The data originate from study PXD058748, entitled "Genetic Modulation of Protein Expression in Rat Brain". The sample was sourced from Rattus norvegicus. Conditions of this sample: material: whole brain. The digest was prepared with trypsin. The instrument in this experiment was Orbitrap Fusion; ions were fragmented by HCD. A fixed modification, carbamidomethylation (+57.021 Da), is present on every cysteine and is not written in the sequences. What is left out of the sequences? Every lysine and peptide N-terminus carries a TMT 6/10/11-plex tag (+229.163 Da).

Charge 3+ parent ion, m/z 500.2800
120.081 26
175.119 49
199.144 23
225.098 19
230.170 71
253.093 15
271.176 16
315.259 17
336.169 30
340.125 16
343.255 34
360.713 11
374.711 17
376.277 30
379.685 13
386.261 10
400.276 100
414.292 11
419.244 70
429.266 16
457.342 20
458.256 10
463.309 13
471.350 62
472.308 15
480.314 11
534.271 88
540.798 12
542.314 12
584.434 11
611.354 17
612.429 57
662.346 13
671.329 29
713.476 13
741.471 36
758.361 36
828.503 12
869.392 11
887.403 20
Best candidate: LGVLESHDMLR - 99%
Precursor error: +0.4 ppm; Explained intensity: 77%; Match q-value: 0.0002; Measured neutral mass: 1497.818 Da
Annotated peaks: 175.119 y1, 419.244 y3, 534.271 y4, 671.329 y5, 336.169 y5²⁺, 758.361 y6, 379.685 y6²⁺, 887.403 y7, 343.255 b1, 400.276 b2, 612.429 b4, 741.471 b5, 828.503 b6, 540.798 b8²⁺, 271.176 y2-NH3, 869.392 y7-H2O, 315.259 a1, 471.350 a3, 584.434 a4, 713.476 a5, 225.098 internal SH, 253.093 internal HD, 340.125 internal SHD, 230.170 cleaved tag